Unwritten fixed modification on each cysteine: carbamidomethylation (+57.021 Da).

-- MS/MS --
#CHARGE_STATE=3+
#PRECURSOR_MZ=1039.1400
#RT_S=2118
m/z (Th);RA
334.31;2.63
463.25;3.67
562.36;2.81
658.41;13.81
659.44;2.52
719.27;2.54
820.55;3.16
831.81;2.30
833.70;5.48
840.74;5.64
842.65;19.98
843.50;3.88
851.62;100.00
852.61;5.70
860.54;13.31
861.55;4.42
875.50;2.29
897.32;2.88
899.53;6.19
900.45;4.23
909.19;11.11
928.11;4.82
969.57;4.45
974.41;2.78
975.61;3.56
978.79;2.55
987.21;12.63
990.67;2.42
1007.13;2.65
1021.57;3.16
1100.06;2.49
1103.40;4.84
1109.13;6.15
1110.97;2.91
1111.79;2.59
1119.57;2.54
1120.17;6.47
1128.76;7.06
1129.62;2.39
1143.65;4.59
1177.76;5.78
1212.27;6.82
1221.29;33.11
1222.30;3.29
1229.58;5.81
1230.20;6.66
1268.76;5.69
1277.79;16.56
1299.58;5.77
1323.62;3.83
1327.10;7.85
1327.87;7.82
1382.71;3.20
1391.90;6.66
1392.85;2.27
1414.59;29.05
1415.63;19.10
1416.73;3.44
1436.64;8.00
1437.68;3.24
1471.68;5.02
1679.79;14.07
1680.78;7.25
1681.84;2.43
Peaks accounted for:
b2+	334.31
b3+	463.25
b4+	562.36
y5+	658.41
y5+ isotope	659.44
y7+	860.54
y7+ isotope	861.55
b7+	899.53
b7+ isotope	900.45
y8+	975.61
y20-H2O++	1100.06
y20++	1109.13
y10-NH3+	1143.65
y21++	1177.76
y22++	1221.29
b22++	1229.58
y23++	1277.79
y11+	1323.62
y24++	1327.10
y25++	1391.90
b12+	1436.64
b12+ isotope	1437.68
y15+	1679.79
y15+ isotope	1680.78
Candidate: FWEVISDEHGVDPTGTYQGDSDLQLER with a sodium ion in place of a proton (+21.982 Da); the site is not settled
Confidence: fairly confident, 90%
Other candidates: none close
Source protein: Tubulin beta chain (TB927.1.2330, Q4GYY6)
Species: Trypanosoma brucei

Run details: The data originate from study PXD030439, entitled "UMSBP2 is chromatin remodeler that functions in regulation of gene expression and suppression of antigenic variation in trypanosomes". Material from Trypanosoma brucei was analysed. Sample conditions: material: cell lysate; treatment: affinity pull-down with TbUMSBP2 bait; extract: high-salt eluate, SDS-PAGE gel band, tryptic digest. Digestion protease: trypsin. Precursors were fragmented using CID; instrument: LTQ Orbitrap. Fragment tolerance: 0.5 m/z.